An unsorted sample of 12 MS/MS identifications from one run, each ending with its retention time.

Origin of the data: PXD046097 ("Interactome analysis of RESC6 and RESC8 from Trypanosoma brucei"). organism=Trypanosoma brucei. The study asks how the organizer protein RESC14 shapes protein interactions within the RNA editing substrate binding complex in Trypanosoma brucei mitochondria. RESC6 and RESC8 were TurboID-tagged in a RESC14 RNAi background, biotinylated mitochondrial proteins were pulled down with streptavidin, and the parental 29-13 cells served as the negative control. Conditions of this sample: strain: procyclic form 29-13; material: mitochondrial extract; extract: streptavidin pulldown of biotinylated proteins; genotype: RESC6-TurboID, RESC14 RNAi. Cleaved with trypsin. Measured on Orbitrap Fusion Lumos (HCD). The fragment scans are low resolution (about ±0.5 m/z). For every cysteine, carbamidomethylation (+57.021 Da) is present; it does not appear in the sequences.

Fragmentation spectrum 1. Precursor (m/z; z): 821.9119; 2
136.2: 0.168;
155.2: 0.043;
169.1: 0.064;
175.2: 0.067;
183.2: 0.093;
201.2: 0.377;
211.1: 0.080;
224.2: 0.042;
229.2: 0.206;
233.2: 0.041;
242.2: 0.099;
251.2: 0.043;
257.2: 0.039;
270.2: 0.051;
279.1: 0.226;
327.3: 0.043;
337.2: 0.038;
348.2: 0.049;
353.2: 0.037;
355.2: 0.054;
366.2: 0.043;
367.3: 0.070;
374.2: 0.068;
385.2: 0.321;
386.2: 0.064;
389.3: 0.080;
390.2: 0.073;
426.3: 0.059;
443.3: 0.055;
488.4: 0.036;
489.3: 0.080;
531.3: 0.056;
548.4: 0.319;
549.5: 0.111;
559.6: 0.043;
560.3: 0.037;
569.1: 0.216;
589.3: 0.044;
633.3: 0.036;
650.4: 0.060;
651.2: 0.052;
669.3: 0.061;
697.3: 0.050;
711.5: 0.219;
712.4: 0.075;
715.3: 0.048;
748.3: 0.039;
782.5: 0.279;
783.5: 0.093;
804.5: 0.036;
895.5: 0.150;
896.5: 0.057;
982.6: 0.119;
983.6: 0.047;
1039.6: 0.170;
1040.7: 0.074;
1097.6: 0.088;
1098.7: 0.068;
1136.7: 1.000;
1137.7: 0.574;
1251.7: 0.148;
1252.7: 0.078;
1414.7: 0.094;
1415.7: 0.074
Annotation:
175.2,y1 +R
548.4,y4 +PLY
711.5,y5 +Y
782.5,y6 +A
895.5,y7 +L
982.6,y8 +S
1039.6,y9 +G
1136.7,y10 +P
569.1,y10²⁺
1251.7,y11 +D
1414.7,y12 +Y
229.2,b2 +EV
531.3,y4-NH3
211.1,b2-H2O
374.2,b3-H2O
489.3,b4-H2O
201.2,a2
633.3,a6
136.2,immonium Y
549.5,y4 M+1
712.4,y5 M+1
783.5,y6 M+1
896.5,y7 M+1
983.6,y8 M+1
1040.7,y9 M+1
1137.7,y10 M+1
1252.7,y11 M+1
1415.7,y12 M+1
Peptide: EVYDPGSLAYPLYR
Certainty: 0.99
RT: 55.4 min

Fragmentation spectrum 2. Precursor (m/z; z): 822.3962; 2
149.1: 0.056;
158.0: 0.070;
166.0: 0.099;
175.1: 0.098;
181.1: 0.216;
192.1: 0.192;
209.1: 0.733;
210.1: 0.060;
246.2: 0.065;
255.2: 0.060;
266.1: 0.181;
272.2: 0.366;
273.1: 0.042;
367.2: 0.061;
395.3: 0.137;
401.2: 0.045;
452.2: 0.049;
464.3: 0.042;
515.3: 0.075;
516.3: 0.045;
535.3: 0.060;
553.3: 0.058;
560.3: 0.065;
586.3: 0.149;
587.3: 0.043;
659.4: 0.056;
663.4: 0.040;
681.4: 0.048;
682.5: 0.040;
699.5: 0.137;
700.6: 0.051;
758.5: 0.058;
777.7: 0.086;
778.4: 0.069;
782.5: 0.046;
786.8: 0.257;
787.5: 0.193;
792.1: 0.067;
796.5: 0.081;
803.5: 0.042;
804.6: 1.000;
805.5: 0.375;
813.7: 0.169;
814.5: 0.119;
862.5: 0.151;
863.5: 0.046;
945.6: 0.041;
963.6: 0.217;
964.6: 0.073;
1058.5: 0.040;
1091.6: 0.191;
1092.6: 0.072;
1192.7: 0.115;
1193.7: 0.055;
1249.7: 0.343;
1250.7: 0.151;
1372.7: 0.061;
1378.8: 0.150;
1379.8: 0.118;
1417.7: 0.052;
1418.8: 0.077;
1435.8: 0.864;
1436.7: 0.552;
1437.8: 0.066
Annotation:
175.1,y1 +R
272.2,y2 +P
401.2,y3 +E
515.3,y4 +N
586.3,y5 +A
699.5,y6 +L
862.5,y7 +Y
963.6,y8 +T
1091.6,y9 +Q
1192.7,y10 +T
1249.7,y11 +G
1378.8,y12 +E
1435.8,y13 +G
786.8,y14²⁺ +H
209.1,b2 +AH
266.1,b3 +G
395.3,b4 +E
452.2,b5 +G
553.3,b6 +T
681.4,b7 +Q
782.5,b8 +T
1058.5,b10 +YL
1372.7,b13 +ANE
255.2,y2-NH3
1417.7,y13-H2O
1418.8,y13-NH3
192.1,b2-NH3
535.3,b6-H2O
663.4,b7-H2O
181.1,a2
367.2,a4
813.7,precursor-H2O²⁺
587.3,y5 M+1
700.6,y6 M+1
863.5,y7 M+1
964.6,y8 M+1
1092.6,y9 M+1
1193.7,y10 M+1
1250.7,y11 M+1
1379.8,y12 M+1
1436.7,y13 M+1
Peptide: AHGEGTQTYLANEPR
Certainty: 0.99
RT: 27.3 min

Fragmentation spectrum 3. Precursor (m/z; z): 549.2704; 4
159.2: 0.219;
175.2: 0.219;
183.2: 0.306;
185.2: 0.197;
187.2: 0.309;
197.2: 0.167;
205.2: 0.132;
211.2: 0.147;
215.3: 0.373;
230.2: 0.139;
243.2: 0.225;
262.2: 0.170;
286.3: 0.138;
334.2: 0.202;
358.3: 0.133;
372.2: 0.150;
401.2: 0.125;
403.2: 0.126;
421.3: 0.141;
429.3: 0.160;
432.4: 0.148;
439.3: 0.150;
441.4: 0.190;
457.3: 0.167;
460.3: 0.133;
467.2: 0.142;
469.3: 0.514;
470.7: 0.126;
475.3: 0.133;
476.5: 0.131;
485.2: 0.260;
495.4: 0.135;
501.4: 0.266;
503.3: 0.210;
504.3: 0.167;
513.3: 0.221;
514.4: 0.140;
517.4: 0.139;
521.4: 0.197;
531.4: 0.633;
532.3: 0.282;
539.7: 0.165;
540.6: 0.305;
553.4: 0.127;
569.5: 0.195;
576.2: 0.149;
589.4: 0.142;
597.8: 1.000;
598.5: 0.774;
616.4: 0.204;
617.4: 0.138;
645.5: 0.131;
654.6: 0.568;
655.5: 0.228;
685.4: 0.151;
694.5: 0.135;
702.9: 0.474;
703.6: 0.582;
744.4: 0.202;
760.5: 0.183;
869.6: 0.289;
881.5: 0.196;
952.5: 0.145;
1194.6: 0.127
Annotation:
175.2,y1 +R
501.4,y3 +YY
616.4,y4 +D
744.4,y5 +K
881.5,y6 +H
441.4,y6²⁺
952.5,y7 +A
569.5,y9²⁺ +GQ
1194.6,y10 +G
597.8,y10²⁺
654.6,y11²⁺ +L
702.9,y12²⁺ +P
469.3,y12³⁺
760.5,y13²⁺ +D
540.6,y14³⁺ +V
243.2,b2 +EL
576.2,b5 +FGE
372.2,b3-H2O
429.3,b4-H2O
869.6,b8-H2O
215.3,a2
Peptide: ELFGEVDPLGGQAHKDYYR
Certainty: 0.99
RT: 48.8 min

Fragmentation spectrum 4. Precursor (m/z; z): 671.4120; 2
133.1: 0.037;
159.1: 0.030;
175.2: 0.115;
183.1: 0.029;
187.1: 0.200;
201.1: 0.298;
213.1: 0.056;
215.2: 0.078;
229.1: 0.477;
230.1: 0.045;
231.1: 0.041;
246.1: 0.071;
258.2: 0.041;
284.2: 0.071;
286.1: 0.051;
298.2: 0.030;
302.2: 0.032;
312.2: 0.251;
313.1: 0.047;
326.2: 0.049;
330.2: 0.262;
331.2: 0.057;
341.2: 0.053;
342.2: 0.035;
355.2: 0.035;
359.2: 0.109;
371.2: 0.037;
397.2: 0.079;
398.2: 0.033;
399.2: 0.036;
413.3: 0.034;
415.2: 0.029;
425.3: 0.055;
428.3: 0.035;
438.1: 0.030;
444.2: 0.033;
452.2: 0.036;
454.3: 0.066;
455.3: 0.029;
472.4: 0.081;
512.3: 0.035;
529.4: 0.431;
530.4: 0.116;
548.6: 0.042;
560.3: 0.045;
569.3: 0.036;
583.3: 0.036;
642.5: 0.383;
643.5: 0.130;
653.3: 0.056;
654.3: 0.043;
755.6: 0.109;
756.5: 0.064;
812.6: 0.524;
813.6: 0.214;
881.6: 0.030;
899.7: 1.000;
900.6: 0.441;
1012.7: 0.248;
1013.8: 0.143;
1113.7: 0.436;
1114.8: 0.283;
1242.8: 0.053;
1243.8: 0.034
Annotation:
175.2,y1 +R
246.1,y2 +A
359.2,y3 +I
472.4,y4 +I
529.4,y5 +G
642.5,y6 +I
755.6,y7 +L
812.6,y8 +G
899.7,y9 +S
1012.7,y10 +L
1113.7,y11 +T
1242.8,y12 +E
229.1,b2 +VE
330.2,b3 +T
530.4,b5 +LS
341.2,y3-H2O
454.3,y4-H2O
881.6,y9-H2O
312.2,b3-H2O
425.3,b4-H2O
569.3,b6-H2O
201.1,a2
302.2,a3
415.2,a4
643.5,y6 M+1
756.5,y7 M+1
900.6,y9 M+1
1013.8,y10 M+1
1114.8,y11 M+1
1243.8,y12 M+1
Peptide: VETLSGLIGIIAR
Certainty: 0.99
RT: 75.0 min

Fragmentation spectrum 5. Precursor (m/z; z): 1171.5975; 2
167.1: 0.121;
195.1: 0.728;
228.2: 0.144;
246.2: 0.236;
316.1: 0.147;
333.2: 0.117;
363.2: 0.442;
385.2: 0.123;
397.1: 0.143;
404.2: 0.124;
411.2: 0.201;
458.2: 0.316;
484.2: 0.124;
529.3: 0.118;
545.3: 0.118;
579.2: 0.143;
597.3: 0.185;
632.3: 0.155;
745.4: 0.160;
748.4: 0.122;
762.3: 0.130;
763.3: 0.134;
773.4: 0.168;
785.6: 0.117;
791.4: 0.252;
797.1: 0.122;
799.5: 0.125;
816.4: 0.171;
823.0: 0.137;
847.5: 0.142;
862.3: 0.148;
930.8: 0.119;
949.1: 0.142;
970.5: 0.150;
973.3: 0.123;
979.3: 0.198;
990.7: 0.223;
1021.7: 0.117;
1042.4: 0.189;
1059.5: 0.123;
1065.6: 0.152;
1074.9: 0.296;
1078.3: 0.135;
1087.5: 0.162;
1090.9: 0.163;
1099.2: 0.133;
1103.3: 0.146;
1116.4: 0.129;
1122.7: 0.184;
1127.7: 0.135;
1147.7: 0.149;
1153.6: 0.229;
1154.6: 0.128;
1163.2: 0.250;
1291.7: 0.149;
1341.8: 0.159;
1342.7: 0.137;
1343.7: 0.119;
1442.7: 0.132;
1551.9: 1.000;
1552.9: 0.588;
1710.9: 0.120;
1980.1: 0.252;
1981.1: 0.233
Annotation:
246.2,y2 +VK
458.2,y4 +PD
545.3,y5 +S
632.3,y6 +S
745.4,y7 +L
816.4,y8 +A
1087.5,y11 +TGI
1291.7,y13 +GF
1551.9,y15 +PY
1980.1,y19
990.7,y19²⁺
195.1,b2 +GH
363.2,b4 +PA
791.4,b8
1710.9,b17
228.2,y2-H2O
773.4,b8-H2O
167.1,a2
763.3,a8
799.5,b16²⁺ or y8-NH3
1552.9,y15 M+1
1981.1,y19 M+1
Peptide: GHPAPMSLPYGFTGIALSSPDVK
Certainty: 0.99
RT: 62.0 min

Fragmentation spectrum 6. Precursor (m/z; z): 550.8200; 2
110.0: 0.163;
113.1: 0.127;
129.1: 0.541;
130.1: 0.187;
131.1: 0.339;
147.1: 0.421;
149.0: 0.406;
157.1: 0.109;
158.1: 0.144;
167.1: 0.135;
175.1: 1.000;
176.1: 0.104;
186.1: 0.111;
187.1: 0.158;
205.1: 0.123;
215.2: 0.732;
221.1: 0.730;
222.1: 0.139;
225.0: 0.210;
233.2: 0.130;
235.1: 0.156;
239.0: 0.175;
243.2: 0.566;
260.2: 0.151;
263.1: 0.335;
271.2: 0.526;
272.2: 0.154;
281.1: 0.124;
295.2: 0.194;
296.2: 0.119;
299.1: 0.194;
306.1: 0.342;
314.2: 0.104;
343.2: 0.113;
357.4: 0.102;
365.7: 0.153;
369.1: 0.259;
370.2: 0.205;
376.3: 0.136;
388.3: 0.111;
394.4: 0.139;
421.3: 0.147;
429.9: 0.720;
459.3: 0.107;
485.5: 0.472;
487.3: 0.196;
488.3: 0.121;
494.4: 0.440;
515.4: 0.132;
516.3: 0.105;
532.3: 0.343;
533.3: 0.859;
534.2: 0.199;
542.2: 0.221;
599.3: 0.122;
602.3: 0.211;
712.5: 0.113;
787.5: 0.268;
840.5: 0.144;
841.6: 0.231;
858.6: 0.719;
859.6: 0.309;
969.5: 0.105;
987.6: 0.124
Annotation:
147.1,y1 +K
260.2,y2 +I
388.3,y3 +Q
487.3,y4 +V
602.3,y5 +D
787.5,y7 +GK
394.4,y7²⁺
858.6,y8 +A
429.9,y8²⁺
987.6,y9 +E
494.4,y9²⁺
243.2,b2 +LE
314.2,b3 +A
129.1,y1-H2O
712.5,y6-H2O
840.5,y8-H2O
215.2,a2
343.2,a4
841.6,b8 or y8-NH3
859.6,y8 M+1
Peptide: LEAGKDVQIK
Certainty: 0.99
RT: 26.2 min

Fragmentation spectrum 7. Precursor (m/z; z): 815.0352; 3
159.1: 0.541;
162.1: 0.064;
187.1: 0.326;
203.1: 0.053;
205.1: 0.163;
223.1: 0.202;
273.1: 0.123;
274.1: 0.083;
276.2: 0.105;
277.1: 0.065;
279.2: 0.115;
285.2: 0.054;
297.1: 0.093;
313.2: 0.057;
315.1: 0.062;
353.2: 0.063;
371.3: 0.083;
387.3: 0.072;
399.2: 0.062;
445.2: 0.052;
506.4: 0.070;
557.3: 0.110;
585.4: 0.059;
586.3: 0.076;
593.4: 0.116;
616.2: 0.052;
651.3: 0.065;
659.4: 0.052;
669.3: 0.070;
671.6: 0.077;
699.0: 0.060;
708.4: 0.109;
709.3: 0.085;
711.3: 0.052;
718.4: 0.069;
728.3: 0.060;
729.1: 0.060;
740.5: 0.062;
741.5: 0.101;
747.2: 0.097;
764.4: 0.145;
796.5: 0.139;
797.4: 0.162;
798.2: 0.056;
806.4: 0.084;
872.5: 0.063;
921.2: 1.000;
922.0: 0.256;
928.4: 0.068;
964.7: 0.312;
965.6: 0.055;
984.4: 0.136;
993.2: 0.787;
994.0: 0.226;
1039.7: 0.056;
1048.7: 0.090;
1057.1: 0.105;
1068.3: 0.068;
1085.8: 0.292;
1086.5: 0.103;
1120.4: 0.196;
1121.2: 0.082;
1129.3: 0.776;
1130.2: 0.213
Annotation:
276.2,y2 +EK
203.1,y3²⁺ +E
506.4,y4 +T
593.4,y5 +S
297.1,y5²⁺
740.5,y6 +F
928.4,y8 +ST
671.6,y12²⁺
764.4,y14²⁺ +AD
872.5,y16²⁺ +TD
921.2,y17²⁺ +P
964.7,y18²⁺ +S
993.2,y19²⁺ +G
1057.1,y20²⁺ +Q
1085.8,y21²⁺ +G
1129.3,y22²⁺ +S
187.1,b2 +SV
387.3,y3-H2O
313.2,b4-H2O
585.4,b7-H2O
586.3,b7-NH3
159.1,a2
Peptide: SVSGQGSPTDADRGEASTFSTEEK
Certainty: 0.99
RT: 28.5 min

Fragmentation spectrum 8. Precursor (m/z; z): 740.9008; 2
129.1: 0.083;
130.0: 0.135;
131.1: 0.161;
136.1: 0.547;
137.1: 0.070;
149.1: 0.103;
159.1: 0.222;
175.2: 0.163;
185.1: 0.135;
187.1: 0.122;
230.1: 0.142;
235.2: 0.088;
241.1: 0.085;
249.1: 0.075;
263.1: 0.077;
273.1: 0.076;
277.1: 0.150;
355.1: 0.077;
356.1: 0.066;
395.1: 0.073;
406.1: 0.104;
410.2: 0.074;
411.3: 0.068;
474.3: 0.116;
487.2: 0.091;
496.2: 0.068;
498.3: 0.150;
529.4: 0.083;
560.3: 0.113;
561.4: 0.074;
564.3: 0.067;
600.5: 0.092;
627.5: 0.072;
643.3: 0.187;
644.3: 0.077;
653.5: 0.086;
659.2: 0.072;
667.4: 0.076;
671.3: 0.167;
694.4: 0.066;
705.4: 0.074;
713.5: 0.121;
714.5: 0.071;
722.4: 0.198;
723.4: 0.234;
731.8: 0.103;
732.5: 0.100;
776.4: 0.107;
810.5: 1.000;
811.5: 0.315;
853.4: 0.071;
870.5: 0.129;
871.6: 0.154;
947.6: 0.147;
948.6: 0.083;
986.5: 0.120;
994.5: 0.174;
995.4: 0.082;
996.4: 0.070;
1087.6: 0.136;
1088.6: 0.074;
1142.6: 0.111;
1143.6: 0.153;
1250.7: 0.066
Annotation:
175.2,y1 +R
487.2,y5
600.5,y6 +L
713.5,y7 +L
810.5,y8 +P
947.6,y9 +H
474.3,y9²⁺
667.4,y12²⁺ +EEQ
277.1,b2 +FE
406.1,b3 +E
671.3,b5 +QH
994.5,b8 +PLL
249.1,a2
643.3,a5
853.4,a7
731.8,precursor-H2O²⁺
714.5,y7 M+1
811.5,y8 M+1
948.6,y9 M+1
995.4,b8 M+1
Peptide: FEEQHPLLAGALR
Certainty: 0.99
RT: 44.2 min

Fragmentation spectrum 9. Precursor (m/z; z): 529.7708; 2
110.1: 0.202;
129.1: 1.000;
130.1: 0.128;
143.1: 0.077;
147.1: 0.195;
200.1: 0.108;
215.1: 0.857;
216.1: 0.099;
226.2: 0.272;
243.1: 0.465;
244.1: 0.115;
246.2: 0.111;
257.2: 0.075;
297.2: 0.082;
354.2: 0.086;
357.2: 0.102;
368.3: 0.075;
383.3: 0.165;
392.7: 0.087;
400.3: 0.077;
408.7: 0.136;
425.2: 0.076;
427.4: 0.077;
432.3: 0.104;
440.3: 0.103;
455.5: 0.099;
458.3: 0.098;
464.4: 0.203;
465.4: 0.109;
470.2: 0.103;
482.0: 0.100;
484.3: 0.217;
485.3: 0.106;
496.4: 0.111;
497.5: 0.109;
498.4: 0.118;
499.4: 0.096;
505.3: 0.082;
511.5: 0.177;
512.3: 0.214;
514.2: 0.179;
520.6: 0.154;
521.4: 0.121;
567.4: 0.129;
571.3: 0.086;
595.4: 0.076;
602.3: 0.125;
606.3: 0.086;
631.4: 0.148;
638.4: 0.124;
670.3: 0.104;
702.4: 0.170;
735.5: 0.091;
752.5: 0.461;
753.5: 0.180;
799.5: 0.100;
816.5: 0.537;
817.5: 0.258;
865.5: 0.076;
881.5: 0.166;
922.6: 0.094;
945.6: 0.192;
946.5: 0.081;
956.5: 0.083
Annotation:
147.1,y1 +K
246.2,y2 +V
383.3,y3 +H
484.3,y4 +T
631.4,y5 +M(ox)
702.4,y6 +A
816.5,y7 +N
945.6,y8 +E
243.1,b2 +LE
357.2,b3 +N
129.1,y1-H2O
215.1,a2
110.1,immonium H
817.5,y7 M+1
946.5,y8 M+1
Peptide: LENAM(ox)THVK
Certainty: 0.99
RT: 18.8 min

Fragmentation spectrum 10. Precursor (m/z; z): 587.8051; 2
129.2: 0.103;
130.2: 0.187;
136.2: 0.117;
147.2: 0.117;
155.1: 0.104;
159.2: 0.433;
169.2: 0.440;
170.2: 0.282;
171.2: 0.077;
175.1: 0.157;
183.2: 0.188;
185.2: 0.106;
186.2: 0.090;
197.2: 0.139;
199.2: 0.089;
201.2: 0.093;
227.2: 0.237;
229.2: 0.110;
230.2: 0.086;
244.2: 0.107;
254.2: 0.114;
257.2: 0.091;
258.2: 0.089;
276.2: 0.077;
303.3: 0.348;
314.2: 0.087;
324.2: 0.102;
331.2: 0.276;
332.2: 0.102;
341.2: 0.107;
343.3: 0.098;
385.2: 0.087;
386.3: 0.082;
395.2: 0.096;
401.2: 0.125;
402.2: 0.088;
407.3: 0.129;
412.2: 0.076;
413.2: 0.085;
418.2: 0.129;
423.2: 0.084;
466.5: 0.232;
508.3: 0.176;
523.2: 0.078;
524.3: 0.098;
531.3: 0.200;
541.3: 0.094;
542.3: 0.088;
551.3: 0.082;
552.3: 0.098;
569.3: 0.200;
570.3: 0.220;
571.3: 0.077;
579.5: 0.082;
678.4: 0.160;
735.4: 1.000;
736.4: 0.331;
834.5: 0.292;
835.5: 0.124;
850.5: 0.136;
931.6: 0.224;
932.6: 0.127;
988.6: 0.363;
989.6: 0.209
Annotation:
175.1,y1 +R
303.3,y3 +GA
418.2,y4 +D
531.3,y5 +I
678.4,y6 +F
735.4,y7 +G
834.5,y8 +V
931.6,y9 +P
466.5,y9²⁺
988.6,y10 +G
244.2,b2 +WG
341.2,b3 +P
229.2,y2-NH3
401.2,y4-NH3
412.2,a4
736.4,y7 M+1
835.5,y8 M+1
932.6,y9 M+1
989.6,y10 M+1
Peptide: WGPVGFIDGAR
Certainty: 0.99
RT: 55.7 min

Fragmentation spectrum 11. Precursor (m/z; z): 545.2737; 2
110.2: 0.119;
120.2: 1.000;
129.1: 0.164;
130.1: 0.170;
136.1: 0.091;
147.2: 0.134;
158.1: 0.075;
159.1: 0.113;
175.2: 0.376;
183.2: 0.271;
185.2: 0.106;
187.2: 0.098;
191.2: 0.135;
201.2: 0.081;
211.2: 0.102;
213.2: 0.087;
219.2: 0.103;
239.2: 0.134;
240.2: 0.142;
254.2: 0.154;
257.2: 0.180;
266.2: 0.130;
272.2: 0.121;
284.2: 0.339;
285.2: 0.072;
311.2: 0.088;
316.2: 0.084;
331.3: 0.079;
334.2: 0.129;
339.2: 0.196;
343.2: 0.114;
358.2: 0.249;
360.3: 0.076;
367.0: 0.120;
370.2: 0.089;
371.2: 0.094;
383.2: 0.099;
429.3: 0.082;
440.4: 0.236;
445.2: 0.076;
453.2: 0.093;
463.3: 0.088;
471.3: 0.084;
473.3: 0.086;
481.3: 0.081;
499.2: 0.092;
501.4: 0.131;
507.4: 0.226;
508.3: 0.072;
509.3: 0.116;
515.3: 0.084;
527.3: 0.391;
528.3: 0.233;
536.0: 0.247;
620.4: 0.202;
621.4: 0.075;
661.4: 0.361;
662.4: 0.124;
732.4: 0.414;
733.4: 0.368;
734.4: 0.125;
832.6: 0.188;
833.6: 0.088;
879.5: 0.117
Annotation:
147.2,y1 +K
284.2,y2 +H
383.2,y3 +V
661.4,y5 +DY
331.3,y5²⁺
732.4,y6 +A
879.5,y7 +F
440.4,y7²⁺
211.2,b2 +(pyro)-QV
358.2,b3 +F
429.3,b4 +A
129.1,y1-H2O
130.1,y1-NH3
266.2,y2-H2O
527.3,b5-NH3
183.2,a2
110.2,immonium H
120.2,immonium F
136.1,immonium Y
662.4,y5 M+1
Peptide: (pyro)-QVFADYVHK
Certainty: 0.99
RT: 47.7 min

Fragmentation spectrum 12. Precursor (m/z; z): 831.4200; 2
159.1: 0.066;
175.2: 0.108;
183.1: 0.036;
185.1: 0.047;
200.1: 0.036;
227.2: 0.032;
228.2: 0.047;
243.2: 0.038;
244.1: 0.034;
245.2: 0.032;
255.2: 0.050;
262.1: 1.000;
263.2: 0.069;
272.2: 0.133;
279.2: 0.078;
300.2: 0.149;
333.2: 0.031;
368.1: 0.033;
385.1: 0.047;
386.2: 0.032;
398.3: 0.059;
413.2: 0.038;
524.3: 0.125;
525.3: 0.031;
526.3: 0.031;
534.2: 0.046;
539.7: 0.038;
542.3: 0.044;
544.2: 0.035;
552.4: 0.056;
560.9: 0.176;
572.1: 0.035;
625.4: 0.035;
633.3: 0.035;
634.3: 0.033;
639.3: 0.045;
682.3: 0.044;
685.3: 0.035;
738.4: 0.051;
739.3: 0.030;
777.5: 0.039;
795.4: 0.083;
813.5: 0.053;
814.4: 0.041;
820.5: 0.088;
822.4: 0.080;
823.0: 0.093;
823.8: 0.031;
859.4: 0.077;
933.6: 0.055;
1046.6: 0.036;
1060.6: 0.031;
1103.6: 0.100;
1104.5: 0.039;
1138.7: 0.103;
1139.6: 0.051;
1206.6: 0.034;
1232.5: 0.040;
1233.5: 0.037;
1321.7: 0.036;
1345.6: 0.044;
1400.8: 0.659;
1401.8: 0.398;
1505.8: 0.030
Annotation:
175.2,y1 +R
262.1,y2 +S
795.4,y6
398.3,y6²⁺
560.9,y9²⁺ +PLD
625.4,y10²⁺ +E
738.4,y12²⁺ +LI
300.2,b2 +WL
413.2,b3 +I
542.3,b4 +E
1138.7,b9
1400.8,b11 +FD
777.5,y6-H2O
1103.6,y9-NH3
1232.5,y10-NH3
1345.6,y11-NH3
272.2,a2
524.3,y4 or b4-H2O
822.4,precursor-H2O²⁺
1104.5,y9-NH3 M+1
1139.6,b9 M+1
1233.5,y10-NH3 M+1
1401.8,b11 M+1
Peptide: WLIEPLDRDFDSR
Certainty: 0.99
RT: 57.1 min